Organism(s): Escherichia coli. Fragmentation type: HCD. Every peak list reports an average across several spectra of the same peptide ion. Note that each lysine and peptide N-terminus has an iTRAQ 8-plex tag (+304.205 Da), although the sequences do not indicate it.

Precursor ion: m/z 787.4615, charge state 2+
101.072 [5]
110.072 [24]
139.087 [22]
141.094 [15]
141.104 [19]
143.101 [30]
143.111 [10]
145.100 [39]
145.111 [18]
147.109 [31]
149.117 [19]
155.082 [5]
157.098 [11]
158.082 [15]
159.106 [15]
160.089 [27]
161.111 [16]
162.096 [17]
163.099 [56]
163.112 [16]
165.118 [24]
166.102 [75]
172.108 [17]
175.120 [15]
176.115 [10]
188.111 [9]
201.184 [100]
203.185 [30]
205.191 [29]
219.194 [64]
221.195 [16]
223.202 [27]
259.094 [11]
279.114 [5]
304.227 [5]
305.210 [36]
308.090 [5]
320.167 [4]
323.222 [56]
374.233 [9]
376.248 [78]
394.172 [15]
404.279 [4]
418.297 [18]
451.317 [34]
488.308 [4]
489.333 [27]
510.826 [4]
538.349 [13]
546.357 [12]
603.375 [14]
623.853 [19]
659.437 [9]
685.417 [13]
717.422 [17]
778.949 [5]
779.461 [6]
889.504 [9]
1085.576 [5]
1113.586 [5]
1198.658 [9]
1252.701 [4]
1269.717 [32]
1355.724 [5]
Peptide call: ALNNATFSK (prob. 99%)
Mods: only the fixed ones
Chemical formula: C56[13C]14H116N18[15N]2O20
Calculated monoisotopic mass: 1572.9085 Da
Backbone bonds with an ion: 7 of 8
Protein match: Alpha-2-macroglobulin (yfhM, P76578)
Location: 145-153
Species: Escherichia coli
Matched peaks:
* 451.317 = y1
* 538.349 = y2
* 685.417 = y3
* 376.248 = b1
* 489.333 = b2
* 603.375 = b3
* 717.422 = b4
* 889.504 = b6
* 778.949 = precursor-NH3^2
* 305.210 = intact tag
* 779.461 = precursor-NH3^2 M+1